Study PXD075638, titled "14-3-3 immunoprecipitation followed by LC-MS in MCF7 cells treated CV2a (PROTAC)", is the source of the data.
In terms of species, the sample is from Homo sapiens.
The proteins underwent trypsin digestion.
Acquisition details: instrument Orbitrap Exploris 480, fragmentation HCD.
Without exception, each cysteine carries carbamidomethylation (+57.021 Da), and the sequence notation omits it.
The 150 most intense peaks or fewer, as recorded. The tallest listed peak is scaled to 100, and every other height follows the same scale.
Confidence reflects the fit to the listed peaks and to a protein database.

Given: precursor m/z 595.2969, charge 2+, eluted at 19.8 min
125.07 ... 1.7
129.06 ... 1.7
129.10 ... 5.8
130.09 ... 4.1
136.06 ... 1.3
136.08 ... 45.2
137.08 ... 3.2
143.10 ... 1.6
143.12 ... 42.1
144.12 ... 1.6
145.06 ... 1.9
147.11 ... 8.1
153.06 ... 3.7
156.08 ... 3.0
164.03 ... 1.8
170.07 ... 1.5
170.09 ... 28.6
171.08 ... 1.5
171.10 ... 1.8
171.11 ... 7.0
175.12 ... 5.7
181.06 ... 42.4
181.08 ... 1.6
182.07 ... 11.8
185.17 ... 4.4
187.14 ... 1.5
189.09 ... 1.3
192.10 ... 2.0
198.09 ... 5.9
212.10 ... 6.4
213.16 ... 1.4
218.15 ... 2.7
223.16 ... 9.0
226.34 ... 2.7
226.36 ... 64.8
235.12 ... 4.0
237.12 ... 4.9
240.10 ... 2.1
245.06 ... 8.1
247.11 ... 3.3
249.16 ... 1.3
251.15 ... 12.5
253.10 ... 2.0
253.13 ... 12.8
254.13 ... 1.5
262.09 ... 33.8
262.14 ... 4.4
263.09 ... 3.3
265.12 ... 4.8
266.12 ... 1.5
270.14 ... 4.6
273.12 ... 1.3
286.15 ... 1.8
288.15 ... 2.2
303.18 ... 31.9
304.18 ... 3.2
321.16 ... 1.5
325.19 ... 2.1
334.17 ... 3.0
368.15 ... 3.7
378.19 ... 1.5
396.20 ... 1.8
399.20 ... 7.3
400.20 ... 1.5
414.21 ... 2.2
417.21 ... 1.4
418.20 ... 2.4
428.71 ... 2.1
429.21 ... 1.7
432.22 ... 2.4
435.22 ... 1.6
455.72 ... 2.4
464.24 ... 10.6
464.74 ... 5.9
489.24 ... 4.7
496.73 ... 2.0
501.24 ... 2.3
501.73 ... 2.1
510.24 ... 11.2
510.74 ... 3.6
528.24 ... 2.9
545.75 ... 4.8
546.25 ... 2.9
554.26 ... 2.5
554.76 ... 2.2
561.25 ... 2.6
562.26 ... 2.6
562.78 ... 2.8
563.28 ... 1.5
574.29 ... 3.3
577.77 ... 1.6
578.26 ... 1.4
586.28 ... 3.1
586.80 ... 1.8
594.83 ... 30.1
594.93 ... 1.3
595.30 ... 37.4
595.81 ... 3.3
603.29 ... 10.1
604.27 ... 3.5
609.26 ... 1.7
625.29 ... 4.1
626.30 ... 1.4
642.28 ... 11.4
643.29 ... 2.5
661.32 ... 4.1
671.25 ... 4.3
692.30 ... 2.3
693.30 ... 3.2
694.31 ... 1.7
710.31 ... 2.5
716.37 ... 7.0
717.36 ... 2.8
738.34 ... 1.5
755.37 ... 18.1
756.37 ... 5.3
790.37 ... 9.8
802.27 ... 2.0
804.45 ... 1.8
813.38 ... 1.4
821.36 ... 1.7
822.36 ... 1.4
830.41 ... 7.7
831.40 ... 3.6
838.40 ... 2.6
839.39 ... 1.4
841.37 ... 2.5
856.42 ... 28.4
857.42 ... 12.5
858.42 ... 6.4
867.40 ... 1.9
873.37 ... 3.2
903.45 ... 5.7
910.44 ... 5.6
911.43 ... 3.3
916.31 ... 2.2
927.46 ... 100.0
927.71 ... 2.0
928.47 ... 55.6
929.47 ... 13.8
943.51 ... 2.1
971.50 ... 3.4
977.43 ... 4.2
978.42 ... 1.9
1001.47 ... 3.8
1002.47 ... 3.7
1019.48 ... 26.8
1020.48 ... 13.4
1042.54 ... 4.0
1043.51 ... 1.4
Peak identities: 129.10 [y1-H2O], 130.09 [y1-NH3], 136.08 [imm. Y], 137.08 [imm. Y M+1], 143.12 [a2], 144.12 [a2 M+1], 147.11 [y1], 171.11 [b2], 262.14 [y2], 334.17 [b3], 378.19 [y6(2+)], 399.20 [y3], 428.71 [y7(2+)], 429.21 [y7(2+) M+1], 435.22 [b4], 455.72 [b8-H2O(2+)], 501.24 [y8-H2O(2+)], 501.73 [y8-NH3(2+)], 510.24 [y8(2+)], 510.74 [y8(2+) M+1], 528.24 [y4], 595.30 [precursor(2+)], 642.28 [y5], 643.29 [y5 M+1], 738.34 [y6-NH3], 755.37 [y6], 756.37 [y6 M+1], 838.40 [y7-H2O], 839.39 [y7-NH3], 856.42 [y7], 857.42 [y7 M+1], 858.42 [y7 M+2], 910.44 [b8-H2O], 911.43 [b8-H2O M+1], 1001.47 [y8-H2O], 1002.47 [y8-H2O M+1], 1019.48 [y8], 1020.48 [y8 M+1]
Likeliest peptide: GIYTLNEHDK, probability 0.99
Modifications: none
Molecular formula: C52H80N14O18
Theoretical neutral mass: 1188.5775 Da
Precursor error: +1.5 ppm
Explained intensity: 32%
Backbone bonds with an ion: 8 of 9
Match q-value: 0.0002
Source protein: Protein FAM83B (FAM83B, Q5T0W9)
Precursor neutral mass: 1188.579 Da
Order taken from the database: G1-I2